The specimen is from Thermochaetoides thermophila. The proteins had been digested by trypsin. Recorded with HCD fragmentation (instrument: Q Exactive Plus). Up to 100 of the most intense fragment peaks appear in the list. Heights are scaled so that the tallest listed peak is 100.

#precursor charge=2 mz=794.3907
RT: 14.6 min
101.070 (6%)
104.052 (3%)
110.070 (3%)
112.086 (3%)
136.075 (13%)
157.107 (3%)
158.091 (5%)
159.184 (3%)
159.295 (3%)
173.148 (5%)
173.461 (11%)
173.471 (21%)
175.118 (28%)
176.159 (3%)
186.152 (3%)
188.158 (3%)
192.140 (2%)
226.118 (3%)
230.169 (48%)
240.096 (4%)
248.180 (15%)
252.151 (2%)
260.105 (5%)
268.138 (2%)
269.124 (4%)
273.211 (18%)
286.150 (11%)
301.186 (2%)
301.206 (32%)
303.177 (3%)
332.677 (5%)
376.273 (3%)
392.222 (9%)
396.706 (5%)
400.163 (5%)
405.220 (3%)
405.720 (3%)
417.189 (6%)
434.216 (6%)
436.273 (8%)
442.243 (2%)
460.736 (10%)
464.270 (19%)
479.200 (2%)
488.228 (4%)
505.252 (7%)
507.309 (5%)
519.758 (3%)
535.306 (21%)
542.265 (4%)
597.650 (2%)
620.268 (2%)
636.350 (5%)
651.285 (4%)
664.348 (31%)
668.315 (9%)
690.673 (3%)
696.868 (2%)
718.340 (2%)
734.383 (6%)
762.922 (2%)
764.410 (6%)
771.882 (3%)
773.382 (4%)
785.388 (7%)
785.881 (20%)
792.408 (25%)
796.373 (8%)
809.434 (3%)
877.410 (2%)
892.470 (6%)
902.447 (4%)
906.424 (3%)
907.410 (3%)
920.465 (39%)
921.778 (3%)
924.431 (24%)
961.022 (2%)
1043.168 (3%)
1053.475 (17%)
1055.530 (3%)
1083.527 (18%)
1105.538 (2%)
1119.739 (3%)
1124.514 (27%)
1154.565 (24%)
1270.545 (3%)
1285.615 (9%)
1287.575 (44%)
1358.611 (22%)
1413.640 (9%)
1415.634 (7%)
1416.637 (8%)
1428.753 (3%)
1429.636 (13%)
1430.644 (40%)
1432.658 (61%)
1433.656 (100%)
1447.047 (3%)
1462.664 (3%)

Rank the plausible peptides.
(tmt)-AYAEQQYAMQR
Est. probability: 0.99

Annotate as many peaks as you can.
101.070 (imm. Q) | 104.052 (imm. M) | 112.086 (imm. R-NH3) | 136.075 (imm. Y) | 157.107 (y1-H2O) | 158.091 (y1-NH3) | 175.118 (y1) | 230.169 (intact tag) | 260.105 (internal MQ) | 273.211 (a1) | 286.150 (y2-NH3) | 301.206 (b1) | 303.177 (y2) | 417.189 (y3-NH3) | 434.216 (y3) | 436.273 (a2) | 464.270 (b2) | 488.228 (y4-NH3) | 505.252 (y4) | 507.309 (a3) | 535.306 (b3) | 636.350 (a4) | 651.285 (y5-NH3) | 664.348 (b4) | 668.315 (y5) | 764.410 (a5) | 785.388 (precursor-H2O++) | 785.881 (precursor-NH3++) | 792.408 (b5) | 796.373 (y6) | 892.470 (a6) | 902.447 (b6-H2O) | 907.410 (y7-NH3) | 920.465 (b6) | 924.431 (y7) | 1053.475 (y8) | 1055.530 (a7) | 1083.527 (b7) | 1124.514 (y9) | 1154.565 (b8) | 1270.545 (y10-NH3) | 1285.615 (b9) | 1287.575 (y10)

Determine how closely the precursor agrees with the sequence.
The expected m/z is 794.3930, making the error -2.9 ppm.

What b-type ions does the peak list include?
b1, b2, b3, b4, b5, b6, b7, b8 and b9.